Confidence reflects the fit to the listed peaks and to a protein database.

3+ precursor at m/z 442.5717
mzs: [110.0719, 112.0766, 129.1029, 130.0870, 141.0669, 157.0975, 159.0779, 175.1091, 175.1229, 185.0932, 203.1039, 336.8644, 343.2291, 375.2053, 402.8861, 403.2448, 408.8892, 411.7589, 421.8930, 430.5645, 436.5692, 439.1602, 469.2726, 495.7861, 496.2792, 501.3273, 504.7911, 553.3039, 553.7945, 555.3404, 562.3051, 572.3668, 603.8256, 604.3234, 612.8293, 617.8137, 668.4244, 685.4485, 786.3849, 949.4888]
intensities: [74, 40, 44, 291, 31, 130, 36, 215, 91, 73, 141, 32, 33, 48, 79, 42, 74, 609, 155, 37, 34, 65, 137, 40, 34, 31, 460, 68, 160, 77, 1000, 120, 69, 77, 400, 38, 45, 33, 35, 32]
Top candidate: TTDADHIAAVRR
Assignment confidence: 99%
Molecular formula: C54H92N20O19
Error: +6.4 ppm
Intensity explained: 80%
Protein match: Methionine--tRNA ligase (metG, A0A4P6HNU1)
Order not shown by the fragments: A9-R12
Peak identities: 501.3273 [y4], 572.3668 [y5], 685.4485 [y6], 343.2291 [y6 2+], 411.7589 [y7 2+], 469.2726 [y8 2+], 504.7911 [y9 2+], 336.8644 [y9 3+], 562.3051 [y10 2+], 375.2053 [y10 3+], 612.8293 [y11 2+], 408.8892 [y11 3+], 203.1039 [b2], 555.3404 [y5-NH3], 668.4244 [y6-NH3], 403.2448 [y7-NH3 2+], 495.7861 [y9-H2O 2+], 496.2792 [y9-NH3 2+], 553.3039 [y10-H2O 2+], 553.7945 [y10-NH3 2+], 603.8256 [y11-H2O 2+], 185.0932 [b2-H2O], 175.1091 [a2], 436.5692 [parent-H2O 3+], 439.1602 [int. DADH], 110.0719 [imm. H], 604.3234 [y11-H2O 2+ 13C]

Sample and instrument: Conditions of this sample: material: cells; genotype: wild type; treatment: electron donor: ethanol; dose: 20 mM; medium: sulfate basal medium with cobalt and vitamin B12; time: mid-exponential phase. Digested with trypsin. Instrument and fragmentation method: Orbitrap Exploris 480, HCD.